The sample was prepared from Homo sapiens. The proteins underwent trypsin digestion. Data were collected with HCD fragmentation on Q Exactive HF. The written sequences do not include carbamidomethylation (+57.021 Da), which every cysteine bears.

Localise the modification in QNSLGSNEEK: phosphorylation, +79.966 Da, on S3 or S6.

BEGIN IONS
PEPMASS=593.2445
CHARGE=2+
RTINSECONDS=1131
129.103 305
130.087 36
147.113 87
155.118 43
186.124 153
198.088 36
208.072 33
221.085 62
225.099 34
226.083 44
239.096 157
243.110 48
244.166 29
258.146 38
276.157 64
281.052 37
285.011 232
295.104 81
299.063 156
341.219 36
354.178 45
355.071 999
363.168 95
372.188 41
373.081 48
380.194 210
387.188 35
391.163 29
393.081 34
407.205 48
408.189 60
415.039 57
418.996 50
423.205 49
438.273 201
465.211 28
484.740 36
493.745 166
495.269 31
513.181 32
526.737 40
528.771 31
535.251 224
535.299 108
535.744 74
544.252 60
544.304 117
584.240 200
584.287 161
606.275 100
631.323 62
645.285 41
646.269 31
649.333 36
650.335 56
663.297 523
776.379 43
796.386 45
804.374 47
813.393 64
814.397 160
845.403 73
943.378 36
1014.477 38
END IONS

The observation of y(5) at 606.275, y(6) at 663.297 and y(7) at 776.379 is consistent with S3 and inconsistent with S6. The peptide is QNS(ph)LGSNEEK, with the modification on S3.

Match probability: 99%
Peak annotations:
y(1) 147.113
y(2) 276.157
y(5) 606.275
y(6) 663.297
y(7) 776.379
y(8) 943.378
b(2) 243.110
y(1)-H2O 129.103
y(1)-NH3 130.087
y(2)-H2O 258.146
y(3)-H2O 387.188
y(6)-H2O 645.285
y(6)-NH3 646.269
y(8)-H3PO4 845.403
y(8)-H3PO4²⁺ 423.205
b(2)-H2O 225.099
b(2)-NH3 226.083
b(3)-NH3 393.081
prec-H3PO4²⁺ 544.252
prec-H2O²⁺ 584.240
internal LGSN 372.188